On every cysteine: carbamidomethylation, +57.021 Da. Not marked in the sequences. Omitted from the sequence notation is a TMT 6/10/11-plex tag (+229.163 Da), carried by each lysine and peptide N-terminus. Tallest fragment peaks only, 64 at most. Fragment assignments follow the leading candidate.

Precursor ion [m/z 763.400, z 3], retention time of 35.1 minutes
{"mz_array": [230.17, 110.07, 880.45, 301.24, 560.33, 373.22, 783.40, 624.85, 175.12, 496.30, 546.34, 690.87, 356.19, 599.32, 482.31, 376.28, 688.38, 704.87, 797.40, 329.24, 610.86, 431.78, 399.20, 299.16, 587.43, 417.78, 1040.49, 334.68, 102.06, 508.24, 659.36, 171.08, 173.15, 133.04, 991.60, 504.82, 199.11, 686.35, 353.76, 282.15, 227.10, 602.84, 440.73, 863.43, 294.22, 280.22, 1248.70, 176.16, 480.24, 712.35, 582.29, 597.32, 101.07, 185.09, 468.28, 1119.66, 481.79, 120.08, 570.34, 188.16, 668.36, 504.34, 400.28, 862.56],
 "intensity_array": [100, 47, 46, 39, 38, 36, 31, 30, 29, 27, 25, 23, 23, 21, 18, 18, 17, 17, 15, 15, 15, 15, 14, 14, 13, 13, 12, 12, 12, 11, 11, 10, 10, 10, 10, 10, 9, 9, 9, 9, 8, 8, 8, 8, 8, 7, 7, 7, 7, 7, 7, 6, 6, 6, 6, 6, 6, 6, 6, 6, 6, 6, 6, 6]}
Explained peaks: 101.07: immonium Q | 102.06: immonium E | 120.08: immonium F | 133.04: immonium C(cam) | 175.12: y1 | 185.09: internal-PS | 199.11: internal-PT | 227.10: internal-PE | 230.17: cleaved tag | 282.15: internal-PPS | 294.22: b1 2+ | 356.19: y3-NH3 | 373.22: y3 | 431.78: b3 2+ | 440.73: y8 2+ | 496.30: b4 2+ | 508.24: internal-PPSPE | 560.33: b5 2+ | 582.29: y5-NH3 | 587.43: b1 | 599.32: y5 | 624.85: b6 2+ | 686.35: y6 | 704.87: b7 2+ | 783.40: y7 | 862.56: b3 | 863.43: y8-NH3 | 880.45: y8 | 991.60: b4 | 1040.49: y9 | 1119.66: b5 | 1248.70: b6
Possible sequences:
- KFQEQECPPSPEPTR (prob. 99%)
Modifications: only the fixed ones | Elemental formula: C94[13C]8H160N24[15N]2O31S | Theoretical neutral mass: 2287.1673 Da | Order not shown by the fragments: F2-Q3, P11-E12, P13-T14

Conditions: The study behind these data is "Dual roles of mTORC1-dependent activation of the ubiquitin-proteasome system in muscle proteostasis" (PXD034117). Sample origin: Mus musculus. The sample: material: skeletal muscle. Digestion: trypsin. Which instrument? Q Exactive HF.